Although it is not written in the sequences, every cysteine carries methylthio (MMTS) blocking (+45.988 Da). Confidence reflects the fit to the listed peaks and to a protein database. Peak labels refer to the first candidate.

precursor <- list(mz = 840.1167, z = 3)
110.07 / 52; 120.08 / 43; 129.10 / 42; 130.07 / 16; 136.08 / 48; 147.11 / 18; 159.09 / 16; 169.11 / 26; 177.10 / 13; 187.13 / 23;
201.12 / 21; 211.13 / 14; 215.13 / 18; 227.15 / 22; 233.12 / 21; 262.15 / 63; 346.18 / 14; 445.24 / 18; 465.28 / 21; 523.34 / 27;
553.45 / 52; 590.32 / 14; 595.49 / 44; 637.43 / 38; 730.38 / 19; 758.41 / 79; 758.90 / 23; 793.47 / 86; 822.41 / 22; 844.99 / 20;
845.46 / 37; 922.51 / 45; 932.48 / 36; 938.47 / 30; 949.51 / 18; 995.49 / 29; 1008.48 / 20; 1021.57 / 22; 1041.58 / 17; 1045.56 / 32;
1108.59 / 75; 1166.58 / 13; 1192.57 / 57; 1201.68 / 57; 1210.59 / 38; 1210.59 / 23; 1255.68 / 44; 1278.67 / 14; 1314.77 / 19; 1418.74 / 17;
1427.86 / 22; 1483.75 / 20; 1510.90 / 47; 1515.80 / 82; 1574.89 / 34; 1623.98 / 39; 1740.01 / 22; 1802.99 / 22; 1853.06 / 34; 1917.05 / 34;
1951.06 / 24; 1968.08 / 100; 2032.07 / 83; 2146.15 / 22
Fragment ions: y7 (793.47), y8 +E (922.51), y9 +V (1021.57), y11 +FS (1255.68), y12 +Y (1418.74), y13 +P (1515.80), y13++ (758.41), b4-H2O (445.24), immonium H (110.07), immonium F (120.08), immonium Y (136.08)
Rank 1: LVYSILEGQPYFSVEPHTGIIR (90%)
Molecular formula: C118H180N28O33
Precursor error: +0.6 ppm
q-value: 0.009
Precursor neutral mass: 2517.328 Da
Residues the ladder does not order: L1-Q9, F12-S13, P16-R22

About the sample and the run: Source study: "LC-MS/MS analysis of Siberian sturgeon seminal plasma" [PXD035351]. Species sampled: Acipenser baerii. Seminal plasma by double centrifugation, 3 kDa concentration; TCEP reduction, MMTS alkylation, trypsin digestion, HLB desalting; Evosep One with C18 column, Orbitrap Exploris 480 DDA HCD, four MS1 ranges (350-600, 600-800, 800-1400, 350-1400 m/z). Protease: trypsin. MS instrument: Orbitrap Exploris 480.